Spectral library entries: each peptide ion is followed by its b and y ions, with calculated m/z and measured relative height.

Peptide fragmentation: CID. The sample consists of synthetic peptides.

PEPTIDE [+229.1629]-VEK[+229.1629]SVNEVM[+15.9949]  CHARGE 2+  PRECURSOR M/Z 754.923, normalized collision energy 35
265.122, 1 "y2"
329.239, 4 "b1"
394.164, 2 "y3"
451.789, 3 "b4^2"
458.281, 7 "b2"
501.323, 8 "b5^2"
508.207, 7 "y4"
526.286, 3 "y7^2"
558.345, 17 "b6^2"
590.808, 1 "y8^2"
607.276, 2 "y5"
622.866, 90 "b7^2"
672.400, 100 "b8^2"
694.308, 3 "y6"
815.539, 4 "b3"
902.571, 2 "b4"
1001.640, 5 "b5"
1051.566, 4 "y7"
1115.682, 3 "b6"
1180.608, 3 "y8"
1244.725, 4 "b7"
1343.793, 3 "b8"

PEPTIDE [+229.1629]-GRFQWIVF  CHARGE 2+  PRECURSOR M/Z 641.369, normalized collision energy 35
265.155, 4 "y2"
287.192, 1 "b1"
359.714, 4 "b4^2"
443.293, 3 "b2"
452.753, 33 "b5^2"
498.277, 4 "y7^2"
509.295, 100 "b6^2"
558.829, 72 "b7^2"
564.318, 5 "y4"
590.361, 5 "b3"
718.420, 4 "b4"
839.445, 2 "y6"
904.499, 8 "b5"
1017.583, 10 "b6"
1116.652, 3 "b7"

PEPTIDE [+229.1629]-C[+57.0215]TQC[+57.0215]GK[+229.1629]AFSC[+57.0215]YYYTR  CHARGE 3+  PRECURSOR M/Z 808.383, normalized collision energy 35
301.650, 3 "y4^2"
390.201, 17 "b1"
439.230, 9 "y3"
463.197, 6 "y6^2"
491.249, 9 "b2"
597.312, 60 "b6^2"
602.293, 11 "y4"
619.307, 20 "b3"
632.831, 37 "b7^2"
706.365, 57 "b8^2"
749.881, 23 "b9^2"
765.357, 34 "y5"
779.338, 31 "b4"
794.395, 34 "y10^2"
822.906, 23 "y11^2"
829.896, 54 "b10^2"
836.359, 6 "b5"
902.921, 34 "y12^2"
911.428, 80 "b11^2"
925.387, 11 "y6"
966.950, 11 "y13^2"
992.960, 100 "b12^2"
1012.419, 40 "y7"
1017.474, 83 "y14^2"
1074.491, 37 "b13^2"
1125.015, 57 "b14^2"
1159.488, 29 "y8"
1230.525, 29 "y9"

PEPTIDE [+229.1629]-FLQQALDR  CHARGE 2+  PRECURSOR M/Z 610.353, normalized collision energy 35
175.119, 15 "y1"
290.146, 2 "y2"
301.666, 1 "y5^2"
365.696, 2 "y6^2"
377.239, 35 "b1"
403.230, 5 "y3"
474.267, 12 "y4"
490.323, 29 "b2"
618.381, 23 "b3"
730.384, 24 "y6"
746.440, 27 "b4"
817.477, 31 "b5"
843.468, 45 "y7"
930.561, 22 "b6"
1045.588, 100 "b7"